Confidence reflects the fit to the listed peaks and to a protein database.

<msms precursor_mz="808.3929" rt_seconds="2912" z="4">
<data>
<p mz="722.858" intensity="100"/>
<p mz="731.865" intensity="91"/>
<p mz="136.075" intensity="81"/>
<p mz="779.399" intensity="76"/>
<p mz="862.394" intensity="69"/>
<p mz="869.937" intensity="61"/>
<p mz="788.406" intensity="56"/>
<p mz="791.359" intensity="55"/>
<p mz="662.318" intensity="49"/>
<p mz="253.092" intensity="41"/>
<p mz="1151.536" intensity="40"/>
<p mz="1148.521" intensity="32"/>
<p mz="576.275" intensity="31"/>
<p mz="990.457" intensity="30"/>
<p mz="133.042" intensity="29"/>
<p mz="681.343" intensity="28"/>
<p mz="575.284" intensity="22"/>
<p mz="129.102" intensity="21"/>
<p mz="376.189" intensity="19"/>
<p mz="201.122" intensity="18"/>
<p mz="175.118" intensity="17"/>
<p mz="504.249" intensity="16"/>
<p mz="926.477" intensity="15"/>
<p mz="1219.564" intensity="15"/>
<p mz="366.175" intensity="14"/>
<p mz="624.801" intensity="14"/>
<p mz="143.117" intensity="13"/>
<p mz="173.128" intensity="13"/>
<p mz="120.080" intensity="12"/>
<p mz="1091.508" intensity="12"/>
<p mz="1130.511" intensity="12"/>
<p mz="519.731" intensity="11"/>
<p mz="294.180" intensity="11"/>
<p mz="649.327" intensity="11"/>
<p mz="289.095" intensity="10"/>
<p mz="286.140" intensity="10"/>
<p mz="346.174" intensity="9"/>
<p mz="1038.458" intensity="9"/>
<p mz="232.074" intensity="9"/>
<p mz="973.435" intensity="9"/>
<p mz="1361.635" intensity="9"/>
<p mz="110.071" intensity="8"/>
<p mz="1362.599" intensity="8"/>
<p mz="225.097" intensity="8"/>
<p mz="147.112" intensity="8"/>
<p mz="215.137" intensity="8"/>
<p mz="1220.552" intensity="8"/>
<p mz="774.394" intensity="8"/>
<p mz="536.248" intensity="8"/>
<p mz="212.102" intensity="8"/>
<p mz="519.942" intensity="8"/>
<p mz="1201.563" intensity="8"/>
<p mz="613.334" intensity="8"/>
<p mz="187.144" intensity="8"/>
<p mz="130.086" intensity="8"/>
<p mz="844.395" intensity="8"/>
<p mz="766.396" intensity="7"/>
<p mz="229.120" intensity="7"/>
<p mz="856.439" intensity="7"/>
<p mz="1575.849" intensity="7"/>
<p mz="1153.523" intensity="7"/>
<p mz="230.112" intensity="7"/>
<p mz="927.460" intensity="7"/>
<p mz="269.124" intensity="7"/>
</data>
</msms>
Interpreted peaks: 110.071 = imm(H); 133.042 = imm(C(cam)); 136.075 = imm(Y); 175.118 = y1; 187.144 = internal LT-CO; 212.102 = b4 2+; 215.137 = internal LT; 225.097 = a2; 230.112 = internal TQ; 232.074 = internal C(+57.02)A; 253.092 = b2; 286.140 = internal LGD; 289.095 = internal C(+57.02)AG; 366.175 = b3; 376.189 = y3; 504.249 = y4; 519.731 = b9 2+; 575.284 = y5; 576.275 = b10 2+; 624.801 = b11 2+; 662.318 = y6; 681.343 = b12 2+; 722.858 = b13-H2O 2+; 731.865 = b13 2+; 779.399 = b14-H2O 2+; 788.406 = b14 2+; 791.359 = y7; 844.395 = y8-H2O; 862.394 = y8; 869.937 = b15 2+; 926.477 = b16 2+; 973.435 = y9-NH3; 990.457 = y9; 1038.458 = b9; 1091.508 = y10; 1130.511 = y11-H2O; 1148.521 = y11; 1151.536 = b10; 1201.563 = y12-H2O; 1219.564 = y12
Assignment: DHLGDNRTELPLTLYLC(+57.02)AGTQAESAQSNR - fairly confident
Monoisotopic mass: 3229.5422 Da; Error: +0.1 ppm; Explained intensity: 83%; Organism: Homo sapiens; Order taken from the database: D1-H2, D5-E9, S27-N28

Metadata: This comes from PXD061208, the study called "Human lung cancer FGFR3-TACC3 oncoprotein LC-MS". Source organism: Homo sapiens. Experimental condition: strain: A549; material: cell lysate immunoprecipitate; extract: anti-FLAG immunoprecipitation. Enzyme used for proteolysis: trypsin. Acquired on Orbitrap Exploris 480 with HCD.